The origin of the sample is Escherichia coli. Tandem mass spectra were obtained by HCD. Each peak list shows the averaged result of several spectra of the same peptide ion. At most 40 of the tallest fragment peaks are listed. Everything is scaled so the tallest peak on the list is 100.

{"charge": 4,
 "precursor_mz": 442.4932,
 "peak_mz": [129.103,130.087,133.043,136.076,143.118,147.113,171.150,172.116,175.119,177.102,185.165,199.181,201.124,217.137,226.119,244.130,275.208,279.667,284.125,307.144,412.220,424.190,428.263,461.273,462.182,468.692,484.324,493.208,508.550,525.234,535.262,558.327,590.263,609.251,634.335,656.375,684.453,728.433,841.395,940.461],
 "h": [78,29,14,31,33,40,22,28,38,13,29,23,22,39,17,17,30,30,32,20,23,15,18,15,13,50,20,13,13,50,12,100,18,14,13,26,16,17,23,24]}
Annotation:
129.103	y1-H2O
130.087	y1-NH3
136.076	imm Y
147.113	y1
275.208	y2
279.667	y5++
284.125	int. PAD
412.220	int. PADK
461.273	y4
558.327	y5
728.433	y7
841.395	b7
940.461	b8
Leading candidate: MKYVDGFVVAVPADKK (90%)
PTMs: none; Molecular formula: C82H131N19O22S; Theoretical neutral mass: 1765.9437 Da; Explained intensity: 44%; Bond coverage: 7 of 15; Protein: Uncharacterized protein YbaA (ybaA, P0AAQ6); Species: Escherichia coli